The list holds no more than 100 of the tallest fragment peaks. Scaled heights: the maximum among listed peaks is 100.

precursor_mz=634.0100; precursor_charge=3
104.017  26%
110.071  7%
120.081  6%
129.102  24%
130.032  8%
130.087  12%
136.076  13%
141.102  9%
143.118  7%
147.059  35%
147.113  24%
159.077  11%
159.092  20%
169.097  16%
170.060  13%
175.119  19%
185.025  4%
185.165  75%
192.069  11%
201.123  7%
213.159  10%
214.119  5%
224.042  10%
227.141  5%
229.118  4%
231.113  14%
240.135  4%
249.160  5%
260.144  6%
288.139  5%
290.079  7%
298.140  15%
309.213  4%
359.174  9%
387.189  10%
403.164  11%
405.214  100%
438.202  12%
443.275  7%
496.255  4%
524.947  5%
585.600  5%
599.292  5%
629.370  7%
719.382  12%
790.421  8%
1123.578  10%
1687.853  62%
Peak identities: none
Proposed peptide: no reliable match

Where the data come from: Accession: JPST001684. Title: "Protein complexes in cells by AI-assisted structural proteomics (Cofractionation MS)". Taxon: Bacillus subtilis subsp. subtilis str. 168. Experimental condition: strain: 168. Enzyme: trypsin. MS used: Q Exactive.